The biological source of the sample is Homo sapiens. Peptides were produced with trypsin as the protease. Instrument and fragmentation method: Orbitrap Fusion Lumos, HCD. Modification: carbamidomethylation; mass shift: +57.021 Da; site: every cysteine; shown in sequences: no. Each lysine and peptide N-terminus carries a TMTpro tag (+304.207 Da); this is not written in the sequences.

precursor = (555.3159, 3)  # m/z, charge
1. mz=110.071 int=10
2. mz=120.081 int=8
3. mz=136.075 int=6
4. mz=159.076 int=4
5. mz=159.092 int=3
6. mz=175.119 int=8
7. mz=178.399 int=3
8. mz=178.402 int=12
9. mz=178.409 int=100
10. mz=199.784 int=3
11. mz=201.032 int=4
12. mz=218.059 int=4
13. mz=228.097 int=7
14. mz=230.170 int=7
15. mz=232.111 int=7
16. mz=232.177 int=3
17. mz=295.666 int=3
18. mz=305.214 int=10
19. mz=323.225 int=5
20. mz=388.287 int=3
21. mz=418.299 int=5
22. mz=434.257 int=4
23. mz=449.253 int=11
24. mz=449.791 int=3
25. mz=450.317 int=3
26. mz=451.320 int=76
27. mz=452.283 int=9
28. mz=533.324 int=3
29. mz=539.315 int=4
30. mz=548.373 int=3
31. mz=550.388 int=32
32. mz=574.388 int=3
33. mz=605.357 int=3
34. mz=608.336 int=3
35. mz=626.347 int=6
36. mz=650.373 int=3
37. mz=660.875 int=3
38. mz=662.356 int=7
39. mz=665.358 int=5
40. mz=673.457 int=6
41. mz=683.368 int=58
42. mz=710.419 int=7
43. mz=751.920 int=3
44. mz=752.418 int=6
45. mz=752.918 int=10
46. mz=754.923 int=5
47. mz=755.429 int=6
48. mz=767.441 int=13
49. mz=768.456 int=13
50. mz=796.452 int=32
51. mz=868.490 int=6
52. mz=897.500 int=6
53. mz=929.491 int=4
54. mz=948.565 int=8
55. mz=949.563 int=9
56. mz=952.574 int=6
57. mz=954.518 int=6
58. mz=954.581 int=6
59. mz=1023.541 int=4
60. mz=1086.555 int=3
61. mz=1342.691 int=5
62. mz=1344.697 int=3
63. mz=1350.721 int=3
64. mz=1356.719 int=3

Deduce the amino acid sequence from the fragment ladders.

The 3+ precursor ion, m/z 555.3159, has neutral mass 1662.926 Da.

Reading the y ions from the C-terminus, with water plus a proton (19.018) as the start:
y1 451.320: +432.302 = K(+304.21)
y2 550.388: +99.068 = V
y3 710.419: +160.031 = C(+57.02)
y4 767.441: +57.022 = G
y5 868.490: +101.049 = T
From the last y ion up to MH+: 795.44 = an unassigned stretch

b ions: N-terminus first, starting mass one proton (1.007):
b1 452.283: +451.276 = F with the terminal +304.21
b2 539.315: +87.032 = S
b3 626.347: +87.032 = S
b4 683.368: +57.021 = G
b5 796.452: +113.084 = L/I
b6 897.500: +101.048 = T
b7 954.518: +57.018 = G
The gap from the last b ion to the whole peptide (MH+, less water) is 691.40, which corresponds to an unassigned stretch

The matched peptide reads FSSGITGCVK and has a calculated mass of 1662.926 Da. The mass differences alone cannot distinguish L from I.

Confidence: near certain, 99%
Peak annotations: imm. F at 120.081, internal TG at 159.076, internal GC at 218.059, cleaved tag at 305.214, y1 at 451.320, b1 at 452.283, b2 at 539.315, y2 at 550.388, b3-H2O at 608.336, b3 at 626.347, b4-H2O at 665.358, b4 at 683.368, y3 at 710.419, y4 at 767.441, a5 at 768.456, b5 at 796.452, y5 at 868.490, b6 at 897.500, b7 at 954.518